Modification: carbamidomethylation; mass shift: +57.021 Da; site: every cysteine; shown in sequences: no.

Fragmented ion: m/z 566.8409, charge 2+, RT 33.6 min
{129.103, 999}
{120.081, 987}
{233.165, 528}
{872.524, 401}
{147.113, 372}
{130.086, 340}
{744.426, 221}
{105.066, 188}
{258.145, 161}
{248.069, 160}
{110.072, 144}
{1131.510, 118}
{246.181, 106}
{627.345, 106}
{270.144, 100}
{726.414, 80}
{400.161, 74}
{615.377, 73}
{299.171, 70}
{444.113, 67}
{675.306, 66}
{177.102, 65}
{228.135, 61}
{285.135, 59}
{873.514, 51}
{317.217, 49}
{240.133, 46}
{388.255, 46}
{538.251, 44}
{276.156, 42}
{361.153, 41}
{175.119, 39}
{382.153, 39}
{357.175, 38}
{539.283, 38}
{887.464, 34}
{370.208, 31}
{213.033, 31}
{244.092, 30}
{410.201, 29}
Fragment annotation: 120.081 Imm-F, 129.103 y1-18, 130.086 y1-17, 147.113 y1, 228.135 int. NL, 233.165 a2, 240.133 int. KE-18, 244.092 int. EN, 246.181 y2, 258.145 int. KE, 299.171 int. NLA, 317.217 y3, 357.175 int. ENL, 370.208 int. NLAA, 388.255 y4, 615.377 y6, 726.414 y7-18, 744.426 y7, 872.524 y8
Candidate: FIKENLAAVK [0.99]
Modified residues: none | Calculated mass: 1131.6652 Da | Precursor error: +1.8 ppm | Intensity explained: 75% | Backbone bonds with an ion: 7 of 9 | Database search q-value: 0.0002 | Stretches of unproven order: F1-I2, N5-L6
Likely interfering peptide: SCLVHFDEK/2 at m/z 567.77, with 248.069 b2, 276.156 y2, 361.153 b3, 538.251 y4, 675.306 y5, 887.464 y7

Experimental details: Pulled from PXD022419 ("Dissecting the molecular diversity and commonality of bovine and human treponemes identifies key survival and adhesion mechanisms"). Sample conditions: material: cell pellet. Digestion enzyme: trypsin. Measurements were performed with Q Exactive as the instrument.